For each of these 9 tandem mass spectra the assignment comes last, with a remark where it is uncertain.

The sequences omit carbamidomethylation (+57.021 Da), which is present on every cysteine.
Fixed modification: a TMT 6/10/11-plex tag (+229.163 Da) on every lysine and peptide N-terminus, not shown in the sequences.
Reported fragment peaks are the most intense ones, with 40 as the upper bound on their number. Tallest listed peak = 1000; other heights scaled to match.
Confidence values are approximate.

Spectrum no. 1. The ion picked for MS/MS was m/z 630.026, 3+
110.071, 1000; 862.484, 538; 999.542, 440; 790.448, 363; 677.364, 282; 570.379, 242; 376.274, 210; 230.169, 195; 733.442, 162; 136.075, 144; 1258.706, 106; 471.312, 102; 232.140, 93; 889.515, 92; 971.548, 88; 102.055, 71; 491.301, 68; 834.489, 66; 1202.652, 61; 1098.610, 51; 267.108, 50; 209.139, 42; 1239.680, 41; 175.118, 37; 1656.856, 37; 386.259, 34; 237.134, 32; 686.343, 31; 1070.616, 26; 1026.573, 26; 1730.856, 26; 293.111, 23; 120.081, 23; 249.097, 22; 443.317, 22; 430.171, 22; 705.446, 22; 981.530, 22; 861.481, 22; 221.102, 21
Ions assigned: nothing assigned
Candidates, best first: unknown

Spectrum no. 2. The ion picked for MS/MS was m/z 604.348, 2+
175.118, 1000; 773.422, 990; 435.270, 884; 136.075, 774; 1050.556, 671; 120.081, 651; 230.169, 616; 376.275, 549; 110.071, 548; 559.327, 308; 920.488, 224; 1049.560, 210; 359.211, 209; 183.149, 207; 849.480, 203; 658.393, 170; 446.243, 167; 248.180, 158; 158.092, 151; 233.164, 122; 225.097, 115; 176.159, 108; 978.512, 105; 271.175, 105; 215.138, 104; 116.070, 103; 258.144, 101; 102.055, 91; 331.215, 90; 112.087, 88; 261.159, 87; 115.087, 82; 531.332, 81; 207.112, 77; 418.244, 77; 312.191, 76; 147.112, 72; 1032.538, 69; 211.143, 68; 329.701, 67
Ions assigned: {"175.118": "y1", "773.422": "b5", "435.270": "y3", "120.081": "Imm-F", "230.169": "cleaved tag", "559.327": "b3", "920.488": "b6", "359.211": "b1", "849.480": "y7", "658.393": "b4", "446.243": "b2", "158.092": "y1-17", "233.164": "int(FL-28)", "271.175": "y2-17", "102.055": "Imm-E", "331.215": "a1", "112.087": "Imm-R-17", "261.159": "int(FL)", "531.332": "a3", "418.244": "a2"}
Candidates, best first: {"ESIVDFLR": "highly likely"}
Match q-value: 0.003
Source protein: Transcriptional repressor p66 coiled-coil MBD2-interaction domain-containing protein (NEMVEDRAFT_v1g247547, A7SUU6)
Protein positions: 183-190

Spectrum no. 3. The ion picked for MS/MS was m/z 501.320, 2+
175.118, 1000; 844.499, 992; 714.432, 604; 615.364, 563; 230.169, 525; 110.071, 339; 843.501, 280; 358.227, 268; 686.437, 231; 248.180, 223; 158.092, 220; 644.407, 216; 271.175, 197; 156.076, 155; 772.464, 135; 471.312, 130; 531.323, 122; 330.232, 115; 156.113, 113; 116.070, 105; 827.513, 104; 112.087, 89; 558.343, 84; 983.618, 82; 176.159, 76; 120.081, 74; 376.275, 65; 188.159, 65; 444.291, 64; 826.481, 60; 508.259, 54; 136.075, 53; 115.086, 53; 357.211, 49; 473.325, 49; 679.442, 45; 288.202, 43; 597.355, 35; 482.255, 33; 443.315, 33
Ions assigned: {"175.118": "y1", "714.432": "b5", "615.364": "b4", "230.169": "cleaved tag", "358.227": "b1", "686.437": "a5", "158.092": "y1-17", "644.407": "y6", "271.175": "y2-17", "471.312": "b2", "531.323": "y5", "330.232": "a1", "827.513": "b6", "112.087": "Imm-R-17", "558.343": "b3", "444.291": "y4", "357.211": "int(LSGV)", "288.202": "y2", "597.355": "b4-18", "443.315": "a2"}
Candidates, best first: {"QLSGVLR": "highly likely"}
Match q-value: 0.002
Source protein: Large ribosomal subunit protein uL11 (NEMVEDRAFT_v1g186757, A7S7X1)
Protein positions: 5-11

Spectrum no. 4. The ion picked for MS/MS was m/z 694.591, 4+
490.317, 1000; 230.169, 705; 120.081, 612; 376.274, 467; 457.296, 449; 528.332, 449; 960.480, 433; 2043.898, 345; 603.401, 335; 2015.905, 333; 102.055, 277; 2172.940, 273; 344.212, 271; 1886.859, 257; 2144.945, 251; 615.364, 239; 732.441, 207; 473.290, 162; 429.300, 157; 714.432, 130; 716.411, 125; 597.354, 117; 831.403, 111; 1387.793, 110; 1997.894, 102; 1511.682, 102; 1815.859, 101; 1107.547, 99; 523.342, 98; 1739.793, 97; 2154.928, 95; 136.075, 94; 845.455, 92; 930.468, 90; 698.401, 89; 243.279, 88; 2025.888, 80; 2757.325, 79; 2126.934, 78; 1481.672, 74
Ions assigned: nothing assigned
Candidates, best first: unknown

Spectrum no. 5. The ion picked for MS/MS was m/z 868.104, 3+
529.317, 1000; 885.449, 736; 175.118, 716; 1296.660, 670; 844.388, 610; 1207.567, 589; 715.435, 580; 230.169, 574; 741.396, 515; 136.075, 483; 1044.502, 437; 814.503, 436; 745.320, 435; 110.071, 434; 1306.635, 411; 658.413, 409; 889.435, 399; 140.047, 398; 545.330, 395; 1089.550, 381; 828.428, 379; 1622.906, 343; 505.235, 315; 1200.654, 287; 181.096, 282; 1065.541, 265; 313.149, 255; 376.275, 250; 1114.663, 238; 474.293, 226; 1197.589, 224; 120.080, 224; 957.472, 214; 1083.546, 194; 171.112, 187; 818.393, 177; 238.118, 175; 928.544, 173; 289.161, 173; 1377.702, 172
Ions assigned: {"529.317": "b3", "885.449": "b7", "175.118": "y1", "1296.660": "b11", "844.388": "y8", "1207.567": "y11", "230.169": "cleaved tag", "741.396": "b5", "136.075": "Imm-Y", "1044.502": "y10", "745.320": "y7", "110.071": "Imm-H", "1306.635": "y12", "828.428": "b6", "1065.541": "b9-18", "313.149": "int(PTN)", "1197.589": "b10", "957.472": "y9", "1083.546": "b9"}
Candidates, best first: {"AIDPDSGPTNVVYSIVSSSGHDR": "almost certain"}
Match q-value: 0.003
Source protein: Uncharacterized protein (NEMVEDRAFT_v1g84228, A7RKF4)
Protein positions: 466-488

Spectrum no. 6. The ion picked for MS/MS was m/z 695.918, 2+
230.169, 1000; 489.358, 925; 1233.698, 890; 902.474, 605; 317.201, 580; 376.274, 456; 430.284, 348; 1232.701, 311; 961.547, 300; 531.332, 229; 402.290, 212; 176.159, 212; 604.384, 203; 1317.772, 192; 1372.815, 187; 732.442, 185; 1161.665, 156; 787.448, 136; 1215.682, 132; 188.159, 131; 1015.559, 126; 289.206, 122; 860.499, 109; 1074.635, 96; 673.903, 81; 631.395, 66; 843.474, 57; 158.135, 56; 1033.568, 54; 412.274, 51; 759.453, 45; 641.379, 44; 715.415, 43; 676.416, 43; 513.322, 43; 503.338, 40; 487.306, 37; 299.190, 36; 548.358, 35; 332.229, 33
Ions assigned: {"230.169": "cleaved tag", "489.358": "y2", "902.474": "b6", "317.201": "b1", "376.274": "y1", "430.284": "b2", "961.547": "y6", "531.332": "b3", "402.290": "a2", "604.384": "y3", "732.442": "y4", "787.448": "b5", "1015.559": "b7", "289.206": "a1", "860.499": "y5", "1074.635": "y7", "843.474": "y5-17", "412.274": "b2-18", "759.453": "a5", "641.379": "b4-18", "715.415": "y4-17", "513.322": "b3-18", "503.338": "a3"}
Candidates, best first: {"SITQQDLK": "almost certain"}
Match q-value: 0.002
Source protein: Mitochondrial-processing peptidase subunit beta (NEMVEDRAFT_v1g168160, A7S9Y6)
Protein positions: 217-224

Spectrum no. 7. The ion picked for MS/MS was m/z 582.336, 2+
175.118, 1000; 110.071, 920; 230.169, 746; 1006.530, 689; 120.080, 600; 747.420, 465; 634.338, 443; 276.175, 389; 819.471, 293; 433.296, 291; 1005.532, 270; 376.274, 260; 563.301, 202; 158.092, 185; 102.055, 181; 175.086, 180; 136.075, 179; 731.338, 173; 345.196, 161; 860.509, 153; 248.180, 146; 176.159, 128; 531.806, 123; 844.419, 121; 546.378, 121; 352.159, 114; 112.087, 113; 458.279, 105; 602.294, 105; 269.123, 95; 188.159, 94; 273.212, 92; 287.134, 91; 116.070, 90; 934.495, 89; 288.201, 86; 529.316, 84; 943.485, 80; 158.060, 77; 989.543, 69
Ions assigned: {"175.118": "y1", "230.169": "cleaved tag", "120.080": "Imm-F", "747.420": "b5", "634.338": "b4", "819.471": "y7", "563.301": "b3", "158.092": "y1-17", "102.055": "Imm-E", "345.196": "b1", "860.509": "b6", "112.087": "Imm-R-17", "287.134": "y2-17", "989.543": "b7"}
Candidates, best first: {"DFAALIER": "highly likely"}
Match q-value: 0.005
Source protein: S phase cyclin A-associated protein in the endoplasmic reticulum (NEMVEDRAFT_v1g208963, A7S9S1)
Protein positions: 197-204

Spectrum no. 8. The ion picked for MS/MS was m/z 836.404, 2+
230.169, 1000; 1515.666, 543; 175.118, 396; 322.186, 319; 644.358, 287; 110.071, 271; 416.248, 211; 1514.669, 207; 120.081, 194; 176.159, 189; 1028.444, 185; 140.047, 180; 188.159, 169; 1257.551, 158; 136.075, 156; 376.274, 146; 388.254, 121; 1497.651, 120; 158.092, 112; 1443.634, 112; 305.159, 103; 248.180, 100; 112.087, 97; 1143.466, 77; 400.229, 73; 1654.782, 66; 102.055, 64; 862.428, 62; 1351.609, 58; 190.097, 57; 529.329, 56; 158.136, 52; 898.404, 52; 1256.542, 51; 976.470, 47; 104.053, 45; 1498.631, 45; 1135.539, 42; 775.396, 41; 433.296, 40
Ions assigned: {"230.169": "cleaved tag", "175.118": "y1", "322.186": "y2", "644.358": "b3", "416.248": "b1", "120.081": "Imm-F", "1028.444": "y9", "388.254": "a1", "158.092": "y1-17", "305.159": "y2-17", "112.087": "Imm-R-17", "1143.466": "y10", "102.055": "Imm-E", "862.428": "b5", "529.329": "b2", "1256.542": "y11", "976.470": "b6", "104.053": "Imm-M", "775.396": "b4"}
Candidates, best first: {"WLDMSNASSEFR": "almost certain"}
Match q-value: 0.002
Source protein: Retinoblastoma-like protein 1 (NEMVEDRAFT_v1g239885, A7RQ05)
Protein positions: 104-115

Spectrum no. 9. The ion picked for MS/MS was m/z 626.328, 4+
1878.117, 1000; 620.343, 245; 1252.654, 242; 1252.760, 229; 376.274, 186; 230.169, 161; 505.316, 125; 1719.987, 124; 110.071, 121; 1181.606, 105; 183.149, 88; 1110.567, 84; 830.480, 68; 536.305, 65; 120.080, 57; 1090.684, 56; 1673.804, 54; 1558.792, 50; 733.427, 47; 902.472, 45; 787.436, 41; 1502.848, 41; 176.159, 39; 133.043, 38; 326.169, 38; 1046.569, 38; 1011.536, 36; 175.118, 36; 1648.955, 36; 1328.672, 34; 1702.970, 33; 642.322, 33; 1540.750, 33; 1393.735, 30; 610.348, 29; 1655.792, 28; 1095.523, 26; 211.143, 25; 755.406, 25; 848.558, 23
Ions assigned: {"620.343": "y3", "376.274": "y1", "230.169": "cleaved tag", "505.316": "y2", "110.071": "Imm-H", "1181.606": "b9", "1110.567": "b8", "830.480": "y5", "120.080": "Imm-F", "733.427": "y4", "902.472": "b6", "326.169": "int(PLD)", "1046.569": "b8-64", "1328.672": "b10", "642.322": "b4", "1540.750": "b12-18", "1655.792": "b13-17", "755.406": "b5"}
Candidates, best first: {"GHM[+15.9949]ALFHAAFETNPLDEK": "almost certain"}
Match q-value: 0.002
Source protein: Tudor domain-containing protein (NEMVEDRAFT_v1g246510, A7SP53)
Protein positions: 614-631

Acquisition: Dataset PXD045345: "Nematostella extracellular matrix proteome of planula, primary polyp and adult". The origin of the sample is Nematostella vectensis. Cleaved with trypsin. Instrument of acquisition: Q Exactive.